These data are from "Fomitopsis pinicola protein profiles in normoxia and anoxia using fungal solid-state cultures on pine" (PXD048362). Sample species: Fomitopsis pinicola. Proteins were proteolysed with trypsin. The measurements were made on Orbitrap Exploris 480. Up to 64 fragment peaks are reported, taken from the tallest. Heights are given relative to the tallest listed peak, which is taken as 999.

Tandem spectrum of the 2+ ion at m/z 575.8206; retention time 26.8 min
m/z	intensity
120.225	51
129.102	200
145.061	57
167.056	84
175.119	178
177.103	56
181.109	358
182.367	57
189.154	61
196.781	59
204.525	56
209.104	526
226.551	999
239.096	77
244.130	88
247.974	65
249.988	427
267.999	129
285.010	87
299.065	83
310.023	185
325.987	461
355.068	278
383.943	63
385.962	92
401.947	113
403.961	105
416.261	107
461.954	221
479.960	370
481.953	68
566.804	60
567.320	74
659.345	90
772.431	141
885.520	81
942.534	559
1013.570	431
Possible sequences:
1. HAGILQDQLR - 0.99
Modifications: none; Molecular formula: C49H83N17O15; Calculated mass: 1149.6255 Da; Error: +1.0 ppm; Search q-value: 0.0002; Residues whose order the peaks leave open: Q6-D7, Q8-L9
Labelled peaks: 175.12 y1 +R, 416.26 y3 +QL, 659.35 y5 +QD, 772.43 y6 +L, 885.52 y7 +I, 942.53 y8 +G, 1013.57 y9 +A, 209.10 b2 +HA, 181.11 a2